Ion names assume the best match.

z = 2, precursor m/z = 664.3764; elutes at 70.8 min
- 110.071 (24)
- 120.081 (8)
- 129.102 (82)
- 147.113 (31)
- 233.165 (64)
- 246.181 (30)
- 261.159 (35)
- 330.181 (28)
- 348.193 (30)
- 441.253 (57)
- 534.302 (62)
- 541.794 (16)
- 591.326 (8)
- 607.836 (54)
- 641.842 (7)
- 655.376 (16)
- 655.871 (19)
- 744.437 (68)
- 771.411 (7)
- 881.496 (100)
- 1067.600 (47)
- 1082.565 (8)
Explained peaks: Imm-H = 110.071 | Imm-F = 120.081 | y1-H2O = 129.102 | y1 = 147.113 | a2 = 233.165 | y2 = 246.181 | b2 = 261.159 | b3-H2O = 330.181 | b3 = 348.193 | y8++ = 441.253 | y10++ = 534.302 | b10++ = 541.794 | b11++ = 591.326 | y11++ = 607.836 | precursor-H2O++ = 655.376 | precursor-NH3++ = 655.871 | y7 = 744.437 | y8 = 881.496 | y10 = 1067.600
Candidate: IFSVHGVRGEVK
ID confidence: 99%
Precursor error: -1.9 ppm; Share of listed intensity explained: 97%; Bond coverage: 7 of 11; Source protein: Ribosome maturation factor RimM (rimM, Q88MV5); Species: Pseudomonas putida; Precursor neutral mass: 1326.738 Da; Order not shown by the fragments: G6-E10

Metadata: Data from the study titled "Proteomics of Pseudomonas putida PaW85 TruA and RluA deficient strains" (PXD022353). organism=Pseudomonas putida KT2440. Experimental condition: strain: PaW85 (KT2440 isogenic); material: whole cells; genotype: wild type; medium: M9 glucose + casamino acids; time: mid-log phase. The digestion used trypsin. Spectra from LTQ Orbitrap XL.